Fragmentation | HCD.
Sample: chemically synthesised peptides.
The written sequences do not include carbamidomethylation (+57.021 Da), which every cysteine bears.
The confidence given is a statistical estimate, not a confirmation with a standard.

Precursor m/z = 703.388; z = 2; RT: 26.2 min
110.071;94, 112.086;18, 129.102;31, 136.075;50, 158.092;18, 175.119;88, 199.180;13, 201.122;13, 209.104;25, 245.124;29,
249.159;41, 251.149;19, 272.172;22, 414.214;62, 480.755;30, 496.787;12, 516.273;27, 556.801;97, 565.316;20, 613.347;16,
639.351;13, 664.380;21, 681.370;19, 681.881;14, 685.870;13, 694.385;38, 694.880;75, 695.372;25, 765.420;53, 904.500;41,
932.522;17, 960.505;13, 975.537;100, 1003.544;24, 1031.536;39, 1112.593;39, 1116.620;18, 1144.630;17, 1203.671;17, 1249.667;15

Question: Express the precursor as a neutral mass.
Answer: Applying (m/z − 1.00728) × 2 yields 1404.761 Da.

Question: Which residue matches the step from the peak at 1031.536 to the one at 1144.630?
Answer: Observed 113.094, residue mass 113.084, matched to leucine or isoleucine (L/I).

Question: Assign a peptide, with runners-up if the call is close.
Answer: YLHARTFAALSR
Confidence in the match: very strong, 99%

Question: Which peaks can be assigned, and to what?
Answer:
975.537,y9-NH3
556.801,y10-NH3 2+
110.071,immonium H
175.119,y1
694.880,p-NH3 2+
414.214,b3
765.420,y7
136.075,immonium Y
904.500,y8-NH3
249.159,a2
1031.536,b9
1112.593,y10-NH3
694.385,p-H2O 2+
480.755,b8 2+
245.124,y2-NH3
516.273,b9 2+
209.104,int(HA)
1003.544,a9
664.380,y6
565.316,y10 2+
251.149,int(LH)
112.086,immonium R-NH3
158.092,y1-NH3
1144.630,b10
613.347,y11-NH3 2+
960.505,b8
201.122,int(LS)
496.787,y9 2+

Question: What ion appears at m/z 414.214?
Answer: That peak, m/z 414.214, is b3: the first 3 residues (YLH), charge 1+.